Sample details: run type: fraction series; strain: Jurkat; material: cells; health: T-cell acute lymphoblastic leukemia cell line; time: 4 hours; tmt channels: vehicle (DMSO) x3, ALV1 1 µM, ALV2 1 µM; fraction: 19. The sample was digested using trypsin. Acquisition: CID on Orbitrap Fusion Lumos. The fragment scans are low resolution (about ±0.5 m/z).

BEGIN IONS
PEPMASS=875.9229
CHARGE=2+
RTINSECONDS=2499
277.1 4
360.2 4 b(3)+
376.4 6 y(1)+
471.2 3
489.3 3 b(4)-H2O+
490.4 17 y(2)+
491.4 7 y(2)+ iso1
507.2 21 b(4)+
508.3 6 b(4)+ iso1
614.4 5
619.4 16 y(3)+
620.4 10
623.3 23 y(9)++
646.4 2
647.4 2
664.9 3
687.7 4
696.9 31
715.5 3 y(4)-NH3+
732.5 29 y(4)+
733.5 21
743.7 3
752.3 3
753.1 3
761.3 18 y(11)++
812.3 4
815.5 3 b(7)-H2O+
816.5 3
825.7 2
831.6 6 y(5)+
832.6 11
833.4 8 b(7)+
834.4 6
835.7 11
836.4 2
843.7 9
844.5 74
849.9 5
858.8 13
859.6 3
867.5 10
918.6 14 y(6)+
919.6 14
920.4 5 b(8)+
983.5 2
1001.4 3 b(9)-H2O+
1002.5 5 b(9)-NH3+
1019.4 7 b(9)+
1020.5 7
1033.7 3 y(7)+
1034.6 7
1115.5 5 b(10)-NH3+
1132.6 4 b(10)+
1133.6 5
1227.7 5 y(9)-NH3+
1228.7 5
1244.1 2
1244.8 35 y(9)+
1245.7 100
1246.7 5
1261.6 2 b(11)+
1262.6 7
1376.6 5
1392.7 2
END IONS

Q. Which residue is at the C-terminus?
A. Lysine, K.

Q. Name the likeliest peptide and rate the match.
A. TEEM[+15.9949]PNDSVLENK[+229.1629] 99%

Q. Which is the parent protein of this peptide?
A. Nuclear autoantigenic sperm protein (NASP, P49321), residues 490 to 502.

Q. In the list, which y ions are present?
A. y1, y2, y3, y4, y5, y6, y7, y9 and y11.

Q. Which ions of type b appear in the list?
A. b3, b4, b7, b8, b9, b10 and b11.